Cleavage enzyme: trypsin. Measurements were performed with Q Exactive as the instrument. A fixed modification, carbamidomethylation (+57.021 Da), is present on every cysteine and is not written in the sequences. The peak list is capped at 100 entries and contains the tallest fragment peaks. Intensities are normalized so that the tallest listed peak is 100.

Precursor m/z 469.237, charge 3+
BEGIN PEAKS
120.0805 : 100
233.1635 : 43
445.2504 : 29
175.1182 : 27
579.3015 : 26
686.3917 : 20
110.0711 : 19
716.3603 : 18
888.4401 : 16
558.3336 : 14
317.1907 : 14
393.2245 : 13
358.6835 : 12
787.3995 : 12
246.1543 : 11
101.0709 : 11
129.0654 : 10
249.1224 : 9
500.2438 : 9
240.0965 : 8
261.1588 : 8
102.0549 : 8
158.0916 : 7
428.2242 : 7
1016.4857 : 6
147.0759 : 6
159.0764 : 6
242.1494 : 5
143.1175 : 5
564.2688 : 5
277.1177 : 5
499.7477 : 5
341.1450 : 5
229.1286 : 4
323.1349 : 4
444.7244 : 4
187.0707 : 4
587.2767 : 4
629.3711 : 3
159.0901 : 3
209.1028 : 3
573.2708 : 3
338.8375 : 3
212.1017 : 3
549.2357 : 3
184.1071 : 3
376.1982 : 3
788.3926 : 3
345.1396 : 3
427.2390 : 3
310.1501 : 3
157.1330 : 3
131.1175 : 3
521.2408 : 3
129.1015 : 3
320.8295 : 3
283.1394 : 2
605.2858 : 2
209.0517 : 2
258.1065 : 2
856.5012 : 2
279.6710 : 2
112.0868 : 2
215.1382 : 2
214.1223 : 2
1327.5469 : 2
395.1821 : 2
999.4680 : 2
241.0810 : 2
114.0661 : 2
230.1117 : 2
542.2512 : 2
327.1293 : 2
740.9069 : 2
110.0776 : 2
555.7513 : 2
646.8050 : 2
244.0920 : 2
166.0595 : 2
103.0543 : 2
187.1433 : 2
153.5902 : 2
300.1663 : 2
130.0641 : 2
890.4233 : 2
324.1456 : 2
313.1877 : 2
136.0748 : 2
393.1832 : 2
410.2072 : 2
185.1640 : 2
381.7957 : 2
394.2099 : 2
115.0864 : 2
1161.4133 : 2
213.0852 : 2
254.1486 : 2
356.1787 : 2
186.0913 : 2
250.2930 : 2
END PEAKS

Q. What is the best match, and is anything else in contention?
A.
1) LFEQTAHWFAR: almost certain

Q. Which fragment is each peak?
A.
y(1) 175.1182
y(2) 246.1543
y(3) 393.2245
y(4) 579.3015
y(5) 716.3603
y(5)++ 358.6835
y(6) 787.3995
y(6)++ 394.2099
y(7) 888.4401
y(7)++ 444.7244
y(9)++ 573.2708
y(10)++ 646.8050
b(2) 261.1588
y(1)-NH3 158.0916
y(2)-NH3 229.1286
y(3)-NH3 376.1982
y(8)-NH3 999.4680
y(8)-H2O++ 499.7477
y(9)-H2O++ 564.2688
b(4)-H2O 500.2438
a(2) 233.1635
internal AH 209.1028
internal QT-H2O 212.1017
internal QT 230.1117
internal EQ-H2O 240.0965
internal FE-CO 249.1224
internal EQ 258.1065
internal FE 277.1177
internal TAH 310.1501
internal HW 324.1456
internal AHW 395.1821
internal AHWF 542.2512
immonium Q 101.0709
immonium E 102.0549
immonium H 110.0711
immonium R-NH3 112.0868
immonium F 120.0805
immonium W 159.0901
Looks chimeric with: FLTGEGIGALQAAR (3+), giving y(3) 317.1907, y(4) 445.2504, y(5) 558.3336, y(6) 629.3711, y(7) 686.3917, y(9) 856.5012